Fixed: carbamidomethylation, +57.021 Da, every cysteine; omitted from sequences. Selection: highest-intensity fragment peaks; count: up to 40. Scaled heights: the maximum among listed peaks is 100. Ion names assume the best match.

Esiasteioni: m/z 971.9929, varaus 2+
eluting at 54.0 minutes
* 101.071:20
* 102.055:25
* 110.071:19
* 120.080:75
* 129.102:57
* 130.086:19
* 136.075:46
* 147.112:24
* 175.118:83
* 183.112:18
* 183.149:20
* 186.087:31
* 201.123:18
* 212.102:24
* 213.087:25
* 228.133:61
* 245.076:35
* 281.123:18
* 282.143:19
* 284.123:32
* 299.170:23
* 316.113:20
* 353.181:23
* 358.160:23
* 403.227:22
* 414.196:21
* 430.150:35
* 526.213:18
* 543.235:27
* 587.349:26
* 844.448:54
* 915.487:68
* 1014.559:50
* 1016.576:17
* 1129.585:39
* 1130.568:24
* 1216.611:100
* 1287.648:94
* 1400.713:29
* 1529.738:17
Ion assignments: y1 +R (175.118), y3 +LD (403.227), y5 +AL (587.349), y8 +GAE (844.448), y9 +A (915.487), y10 +V (1014.559), y11 +D (1129.585), y12 +S (1216.611), y13 +A (1287.648), b2 +IN (228.133), b3 +A (299.170), b4 +D (414.196), b5 +E (543.235), b3-NH3 (282.143), b5-NH3 (526.213), internal NA (186.087), internal DE (245.076), internal ADE (316.113), internal DEL (358.160), immonium E (102.055)
What it could be: {"INADELASDVAGAEALLDR": 0.99}
Calculated monoisotopic mass: 1941.9643 Da; Share of listed intensity explained: 60%; From protein: Spectrin alpha chain, non-erythrocytic 1 (SPTAN1, Q13813); Location: 384-402; Species: Homo sapiens; Order not fixed by the main ion series: I1-N2, G12-E14, A15-L16, L17-D18

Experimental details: The origin of the sample is Homo sapiens. Sample details: run type: fraction series; material: post-mortem brain tissue; clinical group: dementia; fraction: ERLIC fraction 12. The peptide ions were fragmented by HCD.